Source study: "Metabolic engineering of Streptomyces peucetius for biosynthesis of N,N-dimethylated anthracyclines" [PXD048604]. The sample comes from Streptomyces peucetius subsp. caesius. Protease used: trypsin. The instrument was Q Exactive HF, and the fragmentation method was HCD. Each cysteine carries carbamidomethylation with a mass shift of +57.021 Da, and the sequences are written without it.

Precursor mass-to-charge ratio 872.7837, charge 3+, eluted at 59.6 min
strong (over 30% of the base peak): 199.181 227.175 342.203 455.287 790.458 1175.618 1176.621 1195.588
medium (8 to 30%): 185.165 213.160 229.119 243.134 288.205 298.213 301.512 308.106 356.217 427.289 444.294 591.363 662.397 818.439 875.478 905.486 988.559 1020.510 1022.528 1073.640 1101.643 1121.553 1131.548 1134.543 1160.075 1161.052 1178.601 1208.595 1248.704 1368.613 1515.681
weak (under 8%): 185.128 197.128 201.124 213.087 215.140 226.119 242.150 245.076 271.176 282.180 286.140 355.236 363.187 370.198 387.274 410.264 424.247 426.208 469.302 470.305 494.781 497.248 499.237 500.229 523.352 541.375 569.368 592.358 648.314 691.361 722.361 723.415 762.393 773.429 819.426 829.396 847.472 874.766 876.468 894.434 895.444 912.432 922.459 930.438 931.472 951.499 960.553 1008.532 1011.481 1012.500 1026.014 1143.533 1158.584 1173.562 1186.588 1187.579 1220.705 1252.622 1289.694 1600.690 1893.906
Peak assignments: {"199.18": "a2", "227.18": "b2", "1195.59": "y22++", "790.46": "y7", "1208.60": "y11", "213.16": "VL internal", "905.49": "y8", "1101.64": "b11", "591.36": "y5", "185.17": "VL-CO internal", "1020.51": "y9", "662.40": "y6", "988.56": "b10", "1160.08": "y21++", "444.29": "y4", "1121.55": "y10", "1248.70": "b12", "288.21": "y2", "1368.61": "y12", "1131.55": "y20++", "1515.68": "y13", "308.11": "FC internal", "298.21": "b3", "773.43": "y7-NH3", "242.15": "LAG internal", "226.12": "AGP internal", "723.42": "b7", "1893.91": "y17", "271.18": "y2-NH3", "185.13": "LA internal", "494.78": "b10++", "282.18": "PAI internal", "213.09": "PD internal", "426.21": "GPDR internal", "1186.59": "y22-H2O++", "355.24": "b4", "387.27": "y3"}
Candidate: LLAGPDRPPAIFCSTDDQAFGVLR, probability 99%
Mods: only the fixed ones
Calculated monoisotopic mass: 2615.3166 Da
Explained intensity: 50%
Bonds covered: 17 of 23